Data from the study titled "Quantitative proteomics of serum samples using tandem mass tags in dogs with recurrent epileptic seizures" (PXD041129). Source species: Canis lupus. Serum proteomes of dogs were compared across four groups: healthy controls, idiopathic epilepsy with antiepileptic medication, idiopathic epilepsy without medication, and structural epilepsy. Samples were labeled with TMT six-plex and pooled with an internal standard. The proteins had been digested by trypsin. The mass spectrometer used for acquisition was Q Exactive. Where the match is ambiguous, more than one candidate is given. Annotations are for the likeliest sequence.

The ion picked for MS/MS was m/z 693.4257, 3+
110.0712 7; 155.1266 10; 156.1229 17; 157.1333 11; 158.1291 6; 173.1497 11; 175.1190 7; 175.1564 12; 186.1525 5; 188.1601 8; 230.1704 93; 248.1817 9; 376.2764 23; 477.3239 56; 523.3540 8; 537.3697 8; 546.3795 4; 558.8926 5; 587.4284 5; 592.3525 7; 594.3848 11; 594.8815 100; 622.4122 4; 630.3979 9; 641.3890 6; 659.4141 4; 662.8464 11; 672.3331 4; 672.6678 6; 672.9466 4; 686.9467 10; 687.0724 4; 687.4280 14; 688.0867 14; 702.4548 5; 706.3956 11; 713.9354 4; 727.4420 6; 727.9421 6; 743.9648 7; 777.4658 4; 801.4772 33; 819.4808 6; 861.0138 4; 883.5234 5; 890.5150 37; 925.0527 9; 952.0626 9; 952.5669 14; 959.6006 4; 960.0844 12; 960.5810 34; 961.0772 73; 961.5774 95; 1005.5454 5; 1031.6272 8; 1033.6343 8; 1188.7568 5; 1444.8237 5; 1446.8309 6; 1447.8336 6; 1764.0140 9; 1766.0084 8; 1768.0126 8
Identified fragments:
594.8815 → b(4)^2+
230.1704 → whole tag
477.3239 → y(2)
890.5150 → y(6)
801.4772 → b(8)^2+
376.2764 → y(1)
687.4280 → precursor-H2O^3+
706.3956 → y(4)
686.9467 → b(6)^2+
630.3979 → b(5)^2+
537.3697 → b(3)^2+
743.9648 → b(7)^2+
592.3525 → y(3)
819.4808 → y(5)
587.4284 → b(1)
1005.5454 → y(7)
1188.7568 → b(4)
ID: (tmt)-K(tmt)K(tmt)EDALNDTK(tmt) 99%
Modified residues: a TMT 6/10/11-plex tag on the N-terminus, a TMT 6/10/11-plex tag on K1, a TMT 6/10/11-plex tag on K2 and a TMT 6/10/11-plex tag on K10
Chemical formula: C80[13C]16H164N18[15N]4O27
Mass error: -0.1 ppm
Share of listed intensity explained: 45%
Source protein: Clusterin (CLU, P25473)
Protein positions: 80-89
Order not fixed by the main ion series: K2-E3